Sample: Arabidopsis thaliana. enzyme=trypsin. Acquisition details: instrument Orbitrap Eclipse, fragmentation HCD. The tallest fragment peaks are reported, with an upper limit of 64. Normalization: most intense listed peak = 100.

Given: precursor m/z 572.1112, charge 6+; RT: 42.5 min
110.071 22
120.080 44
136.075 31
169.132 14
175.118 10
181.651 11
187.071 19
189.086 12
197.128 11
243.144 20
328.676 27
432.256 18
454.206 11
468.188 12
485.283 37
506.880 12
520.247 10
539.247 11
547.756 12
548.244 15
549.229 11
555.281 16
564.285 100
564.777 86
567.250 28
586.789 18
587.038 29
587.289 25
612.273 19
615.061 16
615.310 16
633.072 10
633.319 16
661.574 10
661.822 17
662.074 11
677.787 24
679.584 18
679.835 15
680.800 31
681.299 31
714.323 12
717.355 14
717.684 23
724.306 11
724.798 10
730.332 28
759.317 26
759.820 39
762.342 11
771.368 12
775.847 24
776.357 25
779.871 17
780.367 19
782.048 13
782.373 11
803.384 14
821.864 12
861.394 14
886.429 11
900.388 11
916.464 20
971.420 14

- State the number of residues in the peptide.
  It has 31 residues.

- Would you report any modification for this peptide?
  No, nothing to report.

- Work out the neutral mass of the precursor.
  Taking the proton mass 1.00728 off the m/z and then multiplying by 6 gives 3426.624 Da.

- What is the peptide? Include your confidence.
  SENHVFADAIGHHIQNVVVHEGEHDSHGSIR (confidence 0.99)

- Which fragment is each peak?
  110.071 -> imm. H, 120.080 -> imm. F, 175.118 -> y1, 189.086 -> a2, 328.676 -> y6^2+, 432.256 -> y4, 454.206 -> y12^3+, 468.188 -> b4, 520.247 -> y14^3+, 539.247 -> y10-NH3^2+, 547.756 -> y10^2+, 567.250 -> b5, 612.273 -> y11^2+, 680.800 -> y12^2+, 681.299 -> y12^2+ 13C, 714.323 -> b6, 717.355 -> y19^3+, 717.684 -> y19^3+ 13C, 730.332 -> y13^2+, 771.368 -> y7, 779.871 -> y14^2+, 780.367 -> y14^2+ 13C, 782.048 -> y21^3+, 886.429 -> y16^2+, 900.388 -> b8, 971.420 -> b9

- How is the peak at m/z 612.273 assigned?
  Ion y11^2+ is the peak at m/z 612.273: the last 11 residues (EGEHDSHGSIR), charge 2+.

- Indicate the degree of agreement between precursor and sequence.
  Expected m/z 572.1106; deviation +1.0 ppm.

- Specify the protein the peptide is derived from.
  AT4G23670 protein (At4g23670, Q9SUR0), residues 26 to 56.